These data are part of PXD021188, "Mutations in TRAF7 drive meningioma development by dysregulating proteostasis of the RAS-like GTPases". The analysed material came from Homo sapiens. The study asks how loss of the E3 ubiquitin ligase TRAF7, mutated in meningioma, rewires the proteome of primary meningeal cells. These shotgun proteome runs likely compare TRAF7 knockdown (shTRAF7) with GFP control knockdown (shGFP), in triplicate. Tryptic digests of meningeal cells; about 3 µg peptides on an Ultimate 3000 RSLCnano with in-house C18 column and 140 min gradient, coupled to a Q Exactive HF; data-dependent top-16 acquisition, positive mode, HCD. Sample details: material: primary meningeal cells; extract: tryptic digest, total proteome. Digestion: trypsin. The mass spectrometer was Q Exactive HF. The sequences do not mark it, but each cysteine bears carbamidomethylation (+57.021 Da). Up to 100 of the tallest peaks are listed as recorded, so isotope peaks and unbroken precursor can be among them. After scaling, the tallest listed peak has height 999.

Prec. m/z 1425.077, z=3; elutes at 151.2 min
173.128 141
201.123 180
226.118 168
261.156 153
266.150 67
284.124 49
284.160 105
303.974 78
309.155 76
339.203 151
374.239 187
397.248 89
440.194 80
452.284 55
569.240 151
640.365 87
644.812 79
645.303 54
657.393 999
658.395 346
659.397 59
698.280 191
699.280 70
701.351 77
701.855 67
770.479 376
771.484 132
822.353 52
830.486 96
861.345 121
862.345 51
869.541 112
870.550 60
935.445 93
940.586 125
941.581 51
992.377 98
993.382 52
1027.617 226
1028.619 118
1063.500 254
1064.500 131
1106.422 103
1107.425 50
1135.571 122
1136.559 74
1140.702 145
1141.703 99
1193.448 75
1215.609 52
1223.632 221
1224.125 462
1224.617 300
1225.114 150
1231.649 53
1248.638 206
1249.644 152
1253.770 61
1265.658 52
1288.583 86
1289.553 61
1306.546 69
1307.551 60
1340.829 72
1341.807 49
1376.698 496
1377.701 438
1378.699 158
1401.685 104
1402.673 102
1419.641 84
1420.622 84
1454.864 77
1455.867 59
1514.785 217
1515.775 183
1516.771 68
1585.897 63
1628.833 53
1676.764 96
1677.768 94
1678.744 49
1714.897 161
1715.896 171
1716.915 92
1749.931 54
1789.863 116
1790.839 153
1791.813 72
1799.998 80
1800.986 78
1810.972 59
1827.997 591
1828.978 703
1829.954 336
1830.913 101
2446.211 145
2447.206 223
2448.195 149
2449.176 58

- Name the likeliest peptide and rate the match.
  SLLPADCQIHLQPQLIPPNMEEYMNSLLSAVLPSVLNK - 0.99

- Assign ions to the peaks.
  y2 at 261.156; y3 at 374.239; y6 at 657.393; y7 at 770.479; y8 at 869.541; y9 at 940.586; y10 at 1027.617; y11 at 1140.702; y12 at 1253.770; y13 at 1340.829; y14 at 1454.864; y15 at 1585.897; y22 at 2446.211; y22^2+ at 1223.632; b2 at 201.123; b10 at 1135.571; b11 at 1248.638; b12 at 1376.698; b15 at 1714.897; b16 at 1827.997; y6-NH3 at 640.365; y31-H2O^2+ at 1749.931; y32-H2O^2+ at 1829.954; b16-NH3 at 1810.972; b24-NH3^2+ at 1401.685; a2 at 173.128; internal-QP at 226.118; internal-PSV-H2O at 266.150; internal-PAD at 284.124; internal-PSV at 284.160; internal-PPN at 309.155; internal-LQP at 339.203; internal-VLPS at 397.248; internal-PPNM at 440.194; internal-PQLI at 452.284; internal-PPNME at 569.240; internal-PPNMEE at 698.280; y6 iso1 at 658.395; y6 iso2 at 659.397; internal-PPNMEE iso1 at 699.280; y7 iso1 at 771.484; y8 iso1 at 870.550; y10 iso1 at 1028.619; y11 iso1 at 1141.703; y22^2+ iso1 at 1224.125; y22^2+ iso2 at 1224.617; y22^2+ iso3 at 1225.114; b11 iso1 at 1249.644; b12 iso1 at 1377.701; b12 iso2 at 1378.699; y14 iso1 at 1455.867; b15 iso1 at 1715.896; y22 iso1 at 2447.206; y22 iso2 at 2448.195

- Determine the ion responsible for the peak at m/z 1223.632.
  The signal at m/z 1223.632 is annotated y22^2+: the last 22 residues (PPNMEEYMNSLLSAVLPSVLNK), charge 2+.

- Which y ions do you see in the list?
  y2, y3, y6, y7, y8, y9, y10, y11, y12, y13, y14, y15 and y22.